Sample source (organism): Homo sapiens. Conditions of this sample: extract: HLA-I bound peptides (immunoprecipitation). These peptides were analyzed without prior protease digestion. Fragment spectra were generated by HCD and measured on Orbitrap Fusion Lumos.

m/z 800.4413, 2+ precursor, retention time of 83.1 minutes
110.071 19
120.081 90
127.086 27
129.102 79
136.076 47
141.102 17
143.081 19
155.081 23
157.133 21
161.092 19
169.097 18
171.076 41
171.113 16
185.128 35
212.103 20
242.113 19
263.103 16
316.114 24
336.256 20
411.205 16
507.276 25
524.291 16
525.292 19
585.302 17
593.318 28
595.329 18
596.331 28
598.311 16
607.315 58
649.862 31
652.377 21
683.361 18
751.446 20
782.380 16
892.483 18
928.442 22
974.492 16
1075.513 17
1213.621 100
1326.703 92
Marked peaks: 161.092 y2 +AA | 652.377 b6 | 751.446 b7 +V | 507.276 b9++ +FD | 1213.621 b11 +EA | 607.315 b11++ | 1326.703 b12 +I | 143.081 y2-H2O | 598.311 b11-H2O++ | 316.114 int DEA | 120.081 imm F
Candidate sequences:
1) (-17.03)-QKGLKNVFDEAILAA (highly likely)
Modified residues: cyclisation to pyroglutamate on the N-terminus
Chemical formula: C73H118N18O22
Calculated monoisotopic mass: 1598.8668 Da
Error: +0.8 ppm
Bond coverage: 6 of 14
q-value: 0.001
Order taken from the database: Q1-N6, F8-D9, E10-A11